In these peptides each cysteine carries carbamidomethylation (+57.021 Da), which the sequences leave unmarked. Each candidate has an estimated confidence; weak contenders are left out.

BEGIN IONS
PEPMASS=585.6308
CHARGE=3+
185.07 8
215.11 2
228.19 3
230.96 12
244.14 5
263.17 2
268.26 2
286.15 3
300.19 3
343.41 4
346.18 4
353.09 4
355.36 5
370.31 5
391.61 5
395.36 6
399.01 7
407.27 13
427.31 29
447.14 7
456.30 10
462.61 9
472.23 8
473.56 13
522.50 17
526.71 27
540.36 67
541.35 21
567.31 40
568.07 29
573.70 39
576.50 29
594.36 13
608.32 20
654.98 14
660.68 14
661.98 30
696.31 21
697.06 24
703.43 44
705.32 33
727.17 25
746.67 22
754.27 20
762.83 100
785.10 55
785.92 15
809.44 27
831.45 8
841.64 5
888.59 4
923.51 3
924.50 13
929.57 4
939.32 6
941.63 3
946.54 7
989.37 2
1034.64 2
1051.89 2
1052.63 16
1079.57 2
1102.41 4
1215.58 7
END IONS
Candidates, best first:
1. DDDTK[Label:13C(6)15N(2)]LIDQYLTNGK[Label:13C(6)15N(2)] | very strong
Modified residues: a heavy SILAC label on K5 and a heavy SILAC label on K15; Chemical formula: C62[13C]12H119N15[15N]4O29; Monoisotopic mass: 1753.8705 Da; Error: +0.0 ppm; Bond coverage: 9 of 14; Precursor neutral mass: 1753.871 Da; Residues the ladder does not order: K5-L6, T12-K15
Ions assigned: b2 = 230.96 | b3 = 346.18 | y7-H2O(2+) = 407.27 | y4 = 427.31 | b4 = 447.14 | b8(2+) = 462.61 | b9(2+) = 526.71 | y5 = 540.36 | y5+i = 541.35 | b10(2+) = 608.32 | y11(2+) = 654.98 | b6 = 696.31 | y6 = 703.43 | y12(2+) = 705.32 | y13(2+) = 762.83 | b7 = 809.44 | y7 = 831.45 | b8 = 924.50 | y8 = 946.54 | b9 = 1052.63 | b10 = 1215.58

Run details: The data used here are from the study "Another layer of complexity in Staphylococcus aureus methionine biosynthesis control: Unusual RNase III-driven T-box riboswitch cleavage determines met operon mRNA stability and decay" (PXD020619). This one is from Staphylococcus aureus subsp. aureus str. Newman. Experimental condition: strain: Newman; material: cells; medium: chemically defined medium without methionine; treatment: methionine addition after methionine deprivation; dose: 10 mM methionine. The proteins underwent trypsin digestion. Fragment m/z values are accurate only to about 0.5.